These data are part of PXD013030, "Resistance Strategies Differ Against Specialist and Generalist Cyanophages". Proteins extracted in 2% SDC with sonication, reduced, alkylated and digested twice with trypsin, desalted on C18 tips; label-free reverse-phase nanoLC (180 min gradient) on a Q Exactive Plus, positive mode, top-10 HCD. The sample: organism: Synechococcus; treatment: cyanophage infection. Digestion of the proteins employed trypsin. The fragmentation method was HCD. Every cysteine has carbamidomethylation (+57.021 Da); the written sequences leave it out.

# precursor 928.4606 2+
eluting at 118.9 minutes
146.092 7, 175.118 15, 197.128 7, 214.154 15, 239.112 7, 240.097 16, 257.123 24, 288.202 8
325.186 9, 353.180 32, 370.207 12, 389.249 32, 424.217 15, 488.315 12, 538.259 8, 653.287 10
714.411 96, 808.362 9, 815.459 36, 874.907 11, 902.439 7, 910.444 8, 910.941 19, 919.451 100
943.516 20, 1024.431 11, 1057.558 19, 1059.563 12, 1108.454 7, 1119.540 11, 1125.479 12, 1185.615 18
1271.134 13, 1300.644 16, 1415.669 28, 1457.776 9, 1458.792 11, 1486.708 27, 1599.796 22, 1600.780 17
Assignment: QQLADDQNQTPEVTLR (confidence 99%)
Modifications: none
Elemental formula: C76H126N24O30
Error: -0.3 ppm
Share of listed intensity explained: 78%
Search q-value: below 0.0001
Observed mass: 1854.907 Da
Peak annotations: 919.451: precursor-H2O^2+, 714.411: y6, 815.459: y7, 353.180: b3-NH3, 389.249: y3, 1415.669: y12, 1486.708: y13, 257.123: b2, 1599.796: y14, 943.516: y8, 1057.558: y9, 1185.615: y10, 1300.644: y11, 240.097: b2-NH3, 424.217: b4-NH3, 175.118: y1, 370.207: b3, 1125.479: b10-NH3, 488.315: y4, 1024.431: b9-NH3, 653.287: b6-H2O, 288.202: y2, 538.259: b5-H2O, 239.112: b2-H2O